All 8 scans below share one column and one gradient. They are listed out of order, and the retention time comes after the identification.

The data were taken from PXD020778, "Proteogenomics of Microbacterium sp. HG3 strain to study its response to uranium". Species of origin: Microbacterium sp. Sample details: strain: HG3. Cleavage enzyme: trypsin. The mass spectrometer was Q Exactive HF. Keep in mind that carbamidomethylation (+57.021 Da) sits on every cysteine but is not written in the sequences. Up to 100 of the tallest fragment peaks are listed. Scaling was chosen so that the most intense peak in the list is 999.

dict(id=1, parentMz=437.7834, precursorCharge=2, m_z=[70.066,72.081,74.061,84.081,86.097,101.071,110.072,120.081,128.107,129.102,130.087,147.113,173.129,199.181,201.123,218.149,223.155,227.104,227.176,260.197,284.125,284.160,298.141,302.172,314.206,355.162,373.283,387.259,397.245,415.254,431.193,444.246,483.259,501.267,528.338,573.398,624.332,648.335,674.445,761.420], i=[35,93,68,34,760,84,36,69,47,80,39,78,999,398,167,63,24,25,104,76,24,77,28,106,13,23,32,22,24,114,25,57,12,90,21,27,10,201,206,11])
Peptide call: TVTSLLIK (confidence 98%)
Ions assigned: immonium V 72.081; a1 74.061; immonium K-NH3 84.081; immonium L/I 86.097; y1-H2O 129.102; y1-NH3 130.087; y1 147.113; a2 173.129; b2 201.123; y2 260.197; b3-H2O 284.160; b3 302.172; SLL internal 314.206; y3 373.283; y7++ 387.259; TSLL internal 415.254; y5 573.398; y6 674.445
Likely interfering peptide: LLFGPEAK [z=2] - y2 218.149; b2 227.176; y4 444.246; y5 501.267; y6 648.335; y7 761.420
Retention time: 46.3 min

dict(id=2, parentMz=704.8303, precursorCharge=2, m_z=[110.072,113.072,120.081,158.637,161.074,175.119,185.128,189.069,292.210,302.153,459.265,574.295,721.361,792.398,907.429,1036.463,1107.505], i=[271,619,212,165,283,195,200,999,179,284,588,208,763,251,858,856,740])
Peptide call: GMLAEDAFDAAAAR (confidence 99%)
Ions assigned: immonium F 120.081; a2 161.074; y1 175.119; LA internal 185.128; b2 189.069; b3 302.153; y5 459.265; y6 574.295; y7 721.361; y8 792.398; y9 907.429; y10 1036.463; y11 1107.505
Retention time: 67.4 min

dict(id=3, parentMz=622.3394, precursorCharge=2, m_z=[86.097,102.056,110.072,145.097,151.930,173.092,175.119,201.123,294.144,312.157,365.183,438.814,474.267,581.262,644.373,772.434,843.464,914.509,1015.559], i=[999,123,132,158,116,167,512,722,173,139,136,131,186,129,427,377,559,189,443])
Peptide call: EVTAAQAVALDR (confidence 90%)
Ions assigned: immonium L/I 86.097; a1 102.056; TA-CO internal 145.097; TA internal 173.092; y1 175.119; a2 201.123; b3-H2O 312.157; y4 474.267; y6 644.373; y7 772.434; y8 843.464; y9 914.509; y10 1015.559
Retention time: 37.2 min

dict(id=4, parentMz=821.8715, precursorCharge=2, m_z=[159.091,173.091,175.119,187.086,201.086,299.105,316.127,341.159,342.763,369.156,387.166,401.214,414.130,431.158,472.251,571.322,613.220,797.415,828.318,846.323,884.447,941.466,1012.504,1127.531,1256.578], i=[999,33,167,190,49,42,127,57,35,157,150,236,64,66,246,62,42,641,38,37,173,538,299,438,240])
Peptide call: EAWEDAGSPEVAPER (confidence 99%)
Ions assigned: immonium W 159.091; a2 173.091; y1 175.119; b2 201.086; WE internal 316.127; b3-H2O 369.156; b3 387.166; y3 401.214; WED internal 431.158; y4 472.251; y5 571.322; b5-H2O 613.220; y7 797.415; b8-H2O 828.318; b8 846.323; y8 884.447; y9 941.466; y10 1012.504; y11 1127.531; y12 1256.578
Retention time: 43.7 min

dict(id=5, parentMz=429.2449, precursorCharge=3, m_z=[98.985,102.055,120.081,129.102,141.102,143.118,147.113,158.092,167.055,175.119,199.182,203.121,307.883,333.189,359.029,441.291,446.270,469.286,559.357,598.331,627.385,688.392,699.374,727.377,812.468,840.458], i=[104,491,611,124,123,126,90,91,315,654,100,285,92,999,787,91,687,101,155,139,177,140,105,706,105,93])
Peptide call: ARAGIEELLGTR (confidence 99%)
Ions assigned: immonium E 102.055; y1-NH3 158.092; y1 175.119; y3 333.189; a5 441.291; y4 446.270; b5 469.286; y5 559.357; b6 598.331; y6 688.392; a7 699.374; b7 727.377; a8 812.468; b8 840.458
Retention time: 48.0 min

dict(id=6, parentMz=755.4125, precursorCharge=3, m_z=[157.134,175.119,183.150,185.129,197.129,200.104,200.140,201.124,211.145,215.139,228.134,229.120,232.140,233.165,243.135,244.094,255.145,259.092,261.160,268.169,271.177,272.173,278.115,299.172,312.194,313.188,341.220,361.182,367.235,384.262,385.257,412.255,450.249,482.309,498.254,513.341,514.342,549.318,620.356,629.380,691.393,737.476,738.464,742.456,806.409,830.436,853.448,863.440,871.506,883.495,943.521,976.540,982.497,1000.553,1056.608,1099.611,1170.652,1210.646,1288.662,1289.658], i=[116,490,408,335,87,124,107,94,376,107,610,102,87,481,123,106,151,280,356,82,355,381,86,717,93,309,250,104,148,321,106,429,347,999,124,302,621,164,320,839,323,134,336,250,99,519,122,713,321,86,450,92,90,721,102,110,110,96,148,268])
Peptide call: IAAGVPITADQQVEEIFPLPR (confidence 99%)
Ions assigned: a2 157.134; y1 175.119; b2 185.129; AAG internal 200.104; AGV internal 228.134; y2-NH3 255.145; y2 272.173; AAGV internal 299.172; PIT internal 312.194; b4 313.188; GVPI internal 367.235; a5 384.262; y3 385.257; b5 412.255; y4 482.309; PITAD internal 498.254; y5 629.380; y6 742.456; y7 871.506; y17++ 976.540; y8 1000.553; y9 1099.611; y10-NH3 1210.646
Likely interfering peptide: YNQLLRIEEELGDAAVFAGR [z=3] - y2 232.140; b2 278.115; y4 450.249; y5 549.318; y6 620.356; y7 691.393; y9 863.440; b10 1288.662
Retention time: 100.6 min

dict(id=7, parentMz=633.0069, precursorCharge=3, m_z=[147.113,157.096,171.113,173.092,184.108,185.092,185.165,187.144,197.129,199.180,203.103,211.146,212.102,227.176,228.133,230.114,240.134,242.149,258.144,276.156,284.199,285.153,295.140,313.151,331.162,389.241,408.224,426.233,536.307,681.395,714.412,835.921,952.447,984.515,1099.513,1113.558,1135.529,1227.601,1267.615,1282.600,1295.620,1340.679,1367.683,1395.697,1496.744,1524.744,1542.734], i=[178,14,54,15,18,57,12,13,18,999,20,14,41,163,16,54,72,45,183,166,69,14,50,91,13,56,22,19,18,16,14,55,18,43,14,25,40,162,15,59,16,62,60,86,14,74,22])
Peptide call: LIGATTLNEYREFIEK (confidence 99%)
Ions assigned: y1 147.113; IG internal 171.113; AT internal 173.092; TT-H2O internal 185.092; a2 199.180; TT internal 203.103; GAT-H2O internal 212.102; b2 227.176; LN internal 228.133; GAT internal 230.114; IGA internal 242.149; y2-H2O 258.144; y2 276.156; b3 284.199; GATT internal 331.162; y3 389.241; y4 536.307; y14++ 835.921; y7 984.515; y8 1113.558; y9 1227.601; y10 1340.679
Retention time: 75.1 min

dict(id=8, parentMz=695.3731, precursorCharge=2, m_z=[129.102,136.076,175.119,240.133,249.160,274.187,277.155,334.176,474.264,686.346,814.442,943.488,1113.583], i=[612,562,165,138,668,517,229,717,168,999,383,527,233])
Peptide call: LYGIEKPDAEVR (confidence 99%)
Ions assigned: immonium Y 136.076; y1 175.119; a2 249.160; y2 274.187; b2 277.155; b3 334.176; y4 474.264; y6 686.346; y7 814.442; y8 943.488; y10 1113.583
Retention time: 31.9 min